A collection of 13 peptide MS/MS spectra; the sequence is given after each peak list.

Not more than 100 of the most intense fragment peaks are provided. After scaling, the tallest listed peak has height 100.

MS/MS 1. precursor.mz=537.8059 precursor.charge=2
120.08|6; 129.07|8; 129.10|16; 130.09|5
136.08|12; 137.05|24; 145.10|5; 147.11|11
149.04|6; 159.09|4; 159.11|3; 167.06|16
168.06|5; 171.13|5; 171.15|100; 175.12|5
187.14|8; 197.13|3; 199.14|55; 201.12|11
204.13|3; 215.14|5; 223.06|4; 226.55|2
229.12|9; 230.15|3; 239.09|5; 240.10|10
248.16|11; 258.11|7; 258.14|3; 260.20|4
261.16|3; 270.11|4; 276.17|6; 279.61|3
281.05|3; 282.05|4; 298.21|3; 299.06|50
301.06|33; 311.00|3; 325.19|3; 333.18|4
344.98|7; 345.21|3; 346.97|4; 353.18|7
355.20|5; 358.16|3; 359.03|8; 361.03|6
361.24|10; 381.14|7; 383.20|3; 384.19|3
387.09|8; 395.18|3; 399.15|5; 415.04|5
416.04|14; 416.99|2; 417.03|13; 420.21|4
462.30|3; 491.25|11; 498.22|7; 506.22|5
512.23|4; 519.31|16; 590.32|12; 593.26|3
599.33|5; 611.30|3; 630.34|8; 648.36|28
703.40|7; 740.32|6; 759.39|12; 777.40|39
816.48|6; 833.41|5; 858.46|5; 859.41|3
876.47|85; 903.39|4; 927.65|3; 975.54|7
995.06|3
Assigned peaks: 147.11 (y1+); 248.16 (y2+); 361.24 (y3+); 519.31 (y5+); 648.36 (y6+); 777.40 (y7+); 876.47 (y8+); 975.54 (y9+); 199.14 (b2+); 298.21 (b3+); 129.10 (y1-H2O+); 130.09 (y1-NH3+); 230.15 (y2-H2O+); 630.34 (y6-H2O+); 759.39 (y7-H2O+); 858.46 (y8-H2O+); 171.15 (a2+); 187.14 (int. TL-CO); 197.13 (int. TL-H2O); 201.12 (int. VE-CO); 215.14 (int. TL); 229.12 (int. VE); 358.16 (int. VEE)
Best match: VVVEEGTLTK (99%)
Formula: C47H83N11O17; Calculated mass: 1073.5968 Da; Mass error: +0.4 ppm; Bonds covered: 8 of 9

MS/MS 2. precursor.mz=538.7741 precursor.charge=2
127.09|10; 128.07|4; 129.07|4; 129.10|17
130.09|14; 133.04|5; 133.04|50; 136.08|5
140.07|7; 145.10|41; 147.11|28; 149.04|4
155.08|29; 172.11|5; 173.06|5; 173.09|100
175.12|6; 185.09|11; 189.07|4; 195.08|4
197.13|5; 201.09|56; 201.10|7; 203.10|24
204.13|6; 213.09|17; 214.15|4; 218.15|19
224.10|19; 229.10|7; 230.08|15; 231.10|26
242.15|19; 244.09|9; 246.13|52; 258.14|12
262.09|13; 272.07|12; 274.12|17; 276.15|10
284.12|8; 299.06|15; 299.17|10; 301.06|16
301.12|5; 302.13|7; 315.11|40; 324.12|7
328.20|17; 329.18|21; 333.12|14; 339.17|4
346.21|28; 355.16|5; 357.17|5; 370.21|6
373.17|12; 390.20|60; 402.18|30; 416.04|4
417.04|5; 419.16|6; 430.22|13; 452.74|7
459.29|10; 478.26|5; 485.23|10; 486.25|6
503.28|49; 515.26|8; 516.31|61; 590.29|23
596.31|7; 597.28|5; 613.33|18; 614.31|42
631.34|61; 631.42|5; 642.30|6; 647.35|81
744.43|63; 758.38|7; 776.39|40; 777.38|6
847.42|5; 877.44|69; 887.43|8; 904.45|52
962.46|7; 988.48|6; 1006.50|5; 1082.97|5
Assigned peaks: 147.11 (y1+); 276.15 (y2+); 390.20 (y3+); 503.28 (y4+); 631.34 (y5+); 744.43 (y6+); 904.45 (y7+); 452.74 (y7++); 173.09 (b2+); 333.12 (b3+); 129.10 (y1-H2O+); 130.09 (y1-NH3+); 258.14 (y2-H2O+); 373.17 (y3-NH3+); 613.33 (y5-H2O+); 614.31 (y5-NH3+); 887.43 (y7-NH3+); 988.48 (y8-NH3+); 155.08 (b2-H2O+); 315.11 (b3-H2O+); 145.10 (a2+); 402.18 (int. C(+57.02)IQ); 485.23 (int. QINE); 515.26 (int. C(+57.02)IQI); 133.04 (imm C(cam))
Best match: ATC(+57.02)IQINEK (99%)
Formula: C44H77N13O16S; Calculated mass: 1075.5332 Da; Mass error: +0.4 ppm; Bonds covered: 7 of 8

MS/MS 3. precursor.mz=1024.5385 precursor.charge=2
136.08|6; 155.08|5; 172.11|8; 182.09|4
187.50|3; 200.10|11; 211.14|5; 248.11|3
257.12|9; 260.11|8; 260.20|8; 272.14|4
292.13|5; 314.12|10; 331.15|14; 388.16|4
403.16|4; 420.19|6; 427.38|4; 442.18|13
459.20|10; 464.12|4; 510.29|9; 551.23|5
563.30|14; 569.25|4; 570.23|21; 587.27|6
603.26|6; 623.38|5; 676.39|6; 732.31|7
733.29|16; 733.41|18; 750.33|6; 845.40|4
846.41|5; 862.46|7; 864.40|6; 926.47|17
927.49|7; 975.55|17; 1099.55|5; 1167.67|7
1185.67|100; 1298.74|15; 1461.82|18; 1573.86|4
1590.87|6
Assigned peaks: 260.20 (y2+); 563.30 (y5+); 676.39 (y6+); 733.41 (y7+); 862.46 (y8+); 975.55 (y9+); 1185.67 (y11+); 1298.74 (y12+); 1461.82 (y13+); 200.10 (b2+); 331.15 (b3+); 459.20 (b4+); 750.33 (b6+); 1167.67 (y11-H2O+); 182.09 (b2-H2O+); 314.12 (b3-NH3+); 442.18 (b4-NH3+); 569.25 (b5-H2O+); 570.23 (b5-NH3+); 732.31 (b6-H2O+); 733.29 (b6-NH3+); 845.40 (b7-H2O+); 172.11 (a2+); 211.14 (int. IP); 257.12 (int. QQ); 260.11 (int. MQ); 292.13 (int. QY); 388.16 (int. MQQ); 420.19 (int. QQY); 510.29 (int. PILEG); 623.38 (int. PILEGI); 136.08 (imm Y)
Best match: QAMQQYIPILEGISTDLK (99%)
Formula: C91H150N22O29S; Calculated mass: 2047.0660 Da; Mass error: -1.7 ppm; Bonds covered: 12 of 17

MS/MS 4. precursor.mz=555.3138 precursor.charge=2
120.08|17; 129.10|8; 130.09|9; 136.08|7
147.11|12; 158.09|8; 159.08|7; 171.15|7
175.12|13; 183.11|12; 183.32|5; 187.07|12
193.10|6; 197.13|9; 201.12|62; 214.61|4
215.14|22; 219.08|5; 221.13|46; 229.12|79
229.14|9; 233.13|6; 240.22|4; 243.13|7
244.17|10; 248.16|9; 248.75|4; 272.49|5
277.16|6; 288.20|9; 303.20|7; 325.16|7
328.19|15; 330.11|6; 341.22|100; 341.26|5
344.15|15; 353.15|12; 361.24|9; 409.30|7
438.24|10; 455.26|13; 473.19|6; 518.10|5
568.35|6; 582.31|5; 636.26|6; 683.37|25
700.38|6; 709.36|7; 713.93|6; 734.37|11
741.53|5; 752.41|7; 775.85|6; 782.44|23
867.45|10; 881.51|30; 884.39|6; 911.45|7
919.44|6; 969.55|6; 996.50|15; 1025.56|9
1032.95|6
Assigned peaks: 147.11 (y1+); 244.17 (y2+); 341.22 (y3+); 455.26 (y4+); 568.35 (y5+); 683.37 (y6+); 782.44 (y7+); 881.51 (y8+); 229.12 (b2+); 328.19 (b3+); 129.10 (y1-H2O+); 130.09 (y1-NH3+); 438.24 (y4-NH3+); 201.12 (a2+)
Best match: VEVVDINPPK (99%)
Formula: C50H84N12O16; Calculated mass: 1108.6128 Da; Mass error: +0.2 ppm; Bonds covered: 8 of 9

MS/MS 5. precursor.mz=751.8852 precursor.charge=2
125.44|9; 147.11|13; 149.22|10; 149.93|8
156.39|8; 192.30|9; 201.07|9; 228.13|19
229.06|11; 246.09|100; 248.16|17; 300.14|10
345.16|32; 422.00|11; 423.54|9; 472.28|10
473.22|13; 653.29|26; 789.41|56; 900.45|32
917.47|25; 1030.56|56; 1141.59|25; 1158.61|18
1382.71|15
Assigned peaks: 147.11 (y1+); 248.16 (y2+); 789.41 (y7+); 917.47 (y8+); 1030.56 (y9+); 1158.61 (y10+); 246.09 (b2+); 345.16 (b3+); 473.22 (b4+); 472.28 (y4-NH3+); 900.45 (y8-NH3+); 1141.59 (y10-NH3+); 229.06 (b2-NH3+); 228.13 (int. VQ)
Best match: MNVQLQGNEQITK (99%)
Formula: C62H107N19O22S; Calculated mass: 1501.7559 Da; Mass error: -0.0 ppm; Bonds covered: 7 of 12

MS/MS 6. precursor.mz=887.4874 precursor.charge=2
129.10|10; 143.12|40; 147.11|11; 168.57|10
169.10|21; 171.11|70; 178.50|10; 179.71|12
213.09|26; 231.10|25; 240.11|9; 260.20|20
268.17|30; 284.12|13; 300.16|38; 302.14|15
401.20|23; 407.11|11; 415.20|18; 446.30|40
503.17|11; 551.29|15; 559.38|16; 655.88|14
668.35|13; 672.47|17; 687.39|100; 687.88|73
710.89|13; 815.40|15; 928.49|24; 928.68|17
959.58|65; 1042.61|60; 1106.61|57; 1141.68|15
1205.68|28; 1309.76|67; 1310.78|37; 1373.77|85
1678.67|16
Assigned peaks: 147.11 (y1+); 260.20 (y2+); 446.30 (y4+); 559.38 (y5+); 672.47 (y6+); 959.58 (y9+); 1106.61 (y10+); 1205.68 (y11+); 1373.77 (y13+); 687.39 (y13++); 171.11 (b2+); 300.16 (b3+); 401.20 (b4+); 668.35 (b7+); 815.40 (b8+); 129.10 (y1-H2O+); 1042.61 (y10-CH4SO+); 1141.68 (y11-CH4SO+); 551.29 (b6-H2O+); 143.12 (a2+); 169.10 (int. PA); 213.09 (int. ET-H2O); 231.10 (int. ET); 268.17 (int. PAV); 284.12 (int. AET-H2O); 302.14 (int. AET); 415.20 (int. PAVM(+15.99))
Best match: VAETPAVM(+15.99)GETLISVLK (99%)
Formula: C78H136N18O26S; Calculated mass: 1772.9594 Da; Mass error: +0.5 ppm; Bonds covered: 11 of 16

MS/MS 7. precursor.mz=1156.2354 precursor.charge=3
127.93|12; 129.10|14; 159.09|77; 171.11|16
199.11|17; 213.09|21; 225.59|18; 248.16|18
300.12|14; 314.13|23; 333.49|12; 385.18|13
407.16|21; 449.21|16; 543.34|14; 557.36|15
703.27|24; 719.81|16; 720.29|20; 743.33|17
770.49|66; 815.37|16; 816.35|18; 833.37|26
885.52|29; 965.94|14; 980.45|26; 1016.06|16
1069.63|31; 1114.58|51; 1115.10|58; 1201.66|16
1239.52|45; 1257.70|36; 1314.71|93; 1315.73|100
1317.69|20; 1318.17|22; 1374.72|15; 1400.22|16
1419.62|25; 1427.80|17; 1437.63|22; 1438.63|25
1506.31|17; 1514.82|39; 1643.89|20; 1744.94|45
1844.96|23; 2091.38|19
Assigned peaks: 248.16 (y2+); 557.36 (y5+); 770.49 (y7+); 885.52 (y8+); 1069.63 (y10+); 1257.70 (y12+); 1314.71 (y13+); 1427.80 (y14+); 1514.82 (y15+); 1643.89 (y16+); 1744.94 (y17+); 1114.58 (y21++); 199.11 (b2+); 314.13 (b3+); 720.29 (b6+); 833.37 (b7+); 980.45 (b8+); 1239.52 (b11+); 1437.63 (b13+); 129.10 (y1-H2O+); 703.27 (b6-NH3+); 815.37 (b7-H2O+); 816.35 (b7-NH3+); 1419.62 (b13-H2O+); 171.11 (a2+); 213.09 (int. PD); 407.16 (int. YNE); 159.09 (imm W); 1438.63 (b13+ M+1)
Best match: TPDYNELFSGDPTWVTESIGGMALDGRPLVTK (99%)
Formula: C154H236N38O51S; Calculated mass: 3465.6762 Da; Mass error: +2.3 ppm; Bonds covered: 18 of 31

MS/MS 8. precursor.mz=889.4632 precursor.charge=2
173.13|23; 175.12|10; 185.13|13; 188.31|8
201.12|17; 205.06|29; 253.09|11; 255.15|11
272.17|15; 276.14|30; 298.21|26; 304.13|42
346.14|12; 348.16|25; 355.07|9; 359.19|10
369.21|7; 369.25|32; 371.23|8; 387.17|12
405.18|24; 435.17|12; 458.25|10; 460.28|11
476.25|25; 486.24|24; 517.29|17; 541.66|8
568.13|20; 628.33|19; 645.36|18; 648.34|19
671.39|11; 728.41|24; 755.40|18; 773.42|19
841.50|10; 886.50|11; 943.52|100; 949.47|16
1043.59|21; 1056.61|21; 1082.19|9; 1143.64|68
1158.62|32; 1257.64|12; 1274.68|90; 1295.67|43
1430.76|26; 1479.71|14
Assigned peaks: 460.28 (y4+); 517.29 (y5+); 645.36 (y6+); 773.42 (y7+); 886.50 (y8+); 943.52 (y9+); 1056.61 (y10+); 1143.64 (y11+); 1274.68 (y12+); 1430.76 (y14+); 201.12 (b2+); 348.16 (b3+); 405.18 (b4+); 371.23 (y3-H2O+); 628.33 (y6-NH3+); 755.40 (y7-H2O+); 1257.64 (y12-NH3+); 387.17 (b4-H2O+); 486.24 (b5-H2O+); 173.13 (a2+); 205.06 (int. M(+15.99)G); 304.13 (int. M(+15.99)GV); 435.17 (int. M(+15.99)GVM)
Best match: SIM(+15.99)GVMSLGIQQGAEIK (99%)
Formula: C75H132N20O25S2; Calculated mass: 1776.9114 Da; Mass error: +0.3 ppm; Bonds covered: 12 of 16

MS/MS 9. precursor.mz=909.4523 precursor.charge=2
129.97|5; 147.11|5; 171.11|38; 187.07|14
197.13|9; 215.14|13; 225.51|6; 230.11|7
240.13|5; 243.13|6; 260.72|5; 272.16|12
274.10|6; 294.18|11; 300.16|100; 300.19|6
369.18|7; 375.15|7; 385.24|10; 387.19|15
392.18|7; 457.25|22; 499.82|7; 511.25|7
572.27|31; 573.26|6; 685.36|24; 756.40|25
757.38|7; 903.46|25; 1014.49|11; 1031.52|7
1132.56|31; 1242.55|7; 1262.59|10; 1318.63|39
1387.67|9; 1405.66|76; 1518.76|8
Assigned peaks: 147.11 (y1+); 294.18 (y2+); 457.25 (y3+); 572.27 (y4+); 685.36 (y5+); 756.40 (y6+); 903.46 (y7+); 1031.52 (y8+); 1132.56 (y9+); 1318.63 (y11+); 1405.66 (y12+); 1518.76 (y13+); 171.11 (b2+); 300.16 (b3+); 1014.49 (y8-NH3+); 1387.67 (y12-H2O+); 272.16 (a3+); 187.07 (int. GE); 215.14 (int. EI-CO); 230.11 (int. TQ); 243.13 (int. EI); 274.10 (int. SGE); 375.15 (int. SGET); 387.19 (int. GEIS)
Best match: LGEISGETQFALDYFK (99%)
Formula: C84H124N18O27; Calculated mass: 1816.8883 Da; Mass error: +0.9 ppm; Bonds covered: 13 of 15

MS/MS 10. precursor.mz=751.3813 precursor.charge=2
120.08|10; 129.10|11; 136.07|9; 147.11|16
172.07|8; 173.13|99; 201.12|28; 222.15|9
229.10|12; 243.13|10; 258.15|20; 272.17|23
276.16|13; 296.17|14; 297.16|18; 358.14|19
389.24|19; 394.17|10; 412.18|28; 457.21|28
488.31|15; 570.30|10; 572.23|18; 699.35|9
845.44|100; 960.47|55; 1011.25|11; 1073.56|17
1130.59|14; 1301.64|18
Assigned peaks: 147.11 (y1+); 276.16 (y2+); 389.24 (y3+); 488.31 (y4+); 845.44 (y7+); 960.47 (y8+); 1073.56 (y9+); 1130.59 (y10+); 1301.64 (y12+); 201.12 (b2+); 258.15 (b3+); 129.10 (y1-H2O+); 699.35 (y13-NH3++); 412.18 (b5-NH3+); 173.13 (a2+); 172.07 (int. GN); 243.13 (int. IE); 358.14 (int. PME); 457.21 (int. IDPM)
Best match: SLGNGIDPMEVIEK (99%)
Formula: C64H108N16O23S; Calculated mass: 1500.7494 Da; Mass error: -0.9 ppm; Bonds covered: 10 of 13

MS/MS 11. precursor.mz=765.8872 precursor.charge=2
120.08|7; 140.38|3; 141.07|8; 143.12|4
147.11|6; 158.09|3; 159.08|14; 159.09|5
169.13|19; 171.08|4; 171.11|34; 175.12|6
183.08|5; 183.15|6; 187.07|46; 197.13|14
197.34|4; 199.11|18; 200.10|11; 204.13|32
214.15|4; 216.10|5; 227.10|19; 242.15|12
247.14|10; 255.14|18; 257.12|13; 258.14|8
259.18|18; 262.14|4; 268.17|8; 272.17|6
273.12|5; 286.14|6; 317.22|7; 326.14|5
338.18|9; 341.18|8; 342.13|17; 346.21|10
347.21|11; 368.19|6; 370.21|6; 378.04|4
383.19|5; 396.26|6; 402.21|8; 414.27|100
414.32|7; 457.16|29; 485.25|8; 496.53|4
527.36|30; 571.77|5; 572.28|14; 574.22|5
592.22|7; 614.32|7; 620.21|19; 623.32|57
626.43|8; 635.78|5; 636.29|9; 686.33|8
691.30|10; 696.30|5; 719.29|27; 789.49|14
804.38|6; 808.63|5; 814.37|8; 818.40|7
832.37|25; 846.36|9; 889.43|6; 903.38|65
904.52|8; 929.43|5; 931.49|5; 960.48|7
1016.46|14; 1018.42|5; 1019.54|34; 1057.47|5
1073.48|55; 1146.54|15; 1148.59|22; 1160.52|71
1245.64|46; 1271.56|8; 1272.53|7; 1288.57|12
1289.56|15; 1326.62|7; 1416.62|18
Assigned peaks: 147.11 (y1+); 204.13 (y2+); 317.22 (y3+); 414.27 (y4+); 527.36 (y5+); 626.43 (y6+); 789.49 (y7+); 904.52 (y8+); 1019.54 (y9+); 1148.59 (y10+); 1245.64 (y11+); 623.32 (y11++); 187.07 (b2+); 286.14 (b3+); 383.19 (b4+); 396.26 (y4-H2O+); 614.32 (y11-H2O++); 159.08 (a2+); 258.14 (a3+); 268.17 (int. PIG); 342.13 (int. PED); 457.16 (int. PEDD); 719.29 (int. PEDDYV)
Best match: GEVPEDDYVLPIGK (99%)
Formula: C69H107N15O24; Calculated mass: 1529.7613 Da; Mass error: -1.0 ppm; Bonds covered: 12 of 13

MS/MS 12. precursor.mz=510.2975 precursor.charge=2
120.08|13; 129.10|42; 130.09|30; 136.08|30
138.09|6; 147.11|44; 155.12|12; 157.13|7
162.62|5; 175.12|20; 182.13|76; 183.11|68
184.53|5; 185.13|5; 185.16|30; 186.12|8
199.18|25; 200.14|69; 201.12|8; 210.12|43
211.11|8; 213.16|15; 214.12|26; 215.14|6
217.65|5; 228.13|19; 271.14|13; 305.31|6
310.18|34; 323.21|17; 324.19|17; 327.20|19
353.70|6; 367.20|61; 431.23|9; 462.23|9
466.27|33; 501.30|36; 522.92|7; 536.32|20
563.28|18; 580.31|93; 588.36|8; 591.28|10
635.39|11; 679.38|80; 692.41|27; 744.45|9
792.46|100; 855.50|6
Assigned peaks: 147.11 (y1+); 310.18 (y2+); 367.20 (y3+); 466.27 (y4+); 580.31 (y5+); 679.38 (y6+); 792.46 (y7+); 228.13 (b2+); 129.10 (y1-H2O+); 130.09 (y1-NH3+); 563.28 (y5-NH3+); 210.12 (b2-H2O+); 211.11 (b2-NH3+); 323.21 (b3-H2O+); 324.19 (b3-NH3+); 536.32 (b5-H2O+); 635.39 (b6-H2O+); 692.41 (b7-H2O+); 200.14 (a2+); 501.30 (p-H2O++); 185.16 (int. VL-CO); 186.12 (int. VN-CO); 213.16 (int. VL); 214.12 (int. VN); 271.14 (int. NVG); 327.20 (int. LVN); 136.08 (imm Y)
Best match: QVLVNVGYK (99%)
Formula: C47H78N12O13; Calculated mass: 1018.5811 Da; Mass error: -0.7 ppm; Bonds covered: 7 of 8

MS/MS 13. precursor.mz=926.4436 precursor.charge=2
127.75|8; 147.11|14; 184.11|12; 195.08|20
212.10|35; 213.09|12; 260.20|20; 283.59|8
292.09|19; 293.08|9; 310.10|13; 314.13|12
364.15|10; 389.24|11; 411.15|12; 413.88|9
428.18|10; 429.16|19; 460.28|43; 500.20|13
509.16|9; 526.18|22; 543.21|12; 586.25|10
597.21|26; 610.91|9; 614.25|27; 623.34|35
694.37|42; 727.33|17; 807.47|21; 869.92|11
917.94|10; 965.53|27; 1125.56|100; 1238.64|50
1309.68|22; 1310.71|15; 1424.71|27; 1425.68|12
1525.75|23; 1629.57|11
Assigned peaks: 147.11 (y1+); 260.20 (y2+); 389.24 (y3+); 460.28 (y4+); 623.34 (y5+); 694.37 (y6+); 807.47 (y7+); 965.53 (y9+); 1125.56 (y10+); 1238.64 (y11+); 1309.68 (y12+); 1424.71 (y13+); 1525.75 (y14+); 212.10 (b2+); 428.18 (b4+); 543.21 (b5+); 614.25 (b6+); 727.33 (b7+); 195.08 (b2-NH3+); 310.10 (b3-NH3+); 411.15 (b4-NH3+); 526.18 (b5-NH3+); 597.21 (b6-NH3+); 184.11 (a2+); 586.25 (a6+); 917.94 (p-NH3++); 213.09 (int. PD); 314.13 (int. PDT); 364.15 (int. YAE); 429.16 (int. PDTD); 500.20 (int. PDTDA)
Best match: NPDTDAIC(+57.02)SAIAYAELK (99%)
Formula: C79H126N20O29S; Calculated mass: 1850.8720 Da; Mass error: +0.3 ppm; Bonds covered: 14 of 16

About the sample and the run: Proteins were digested with trypsin. The peptide ions were fragmented by HCD; the mass spectrometer was Q Exactive HF.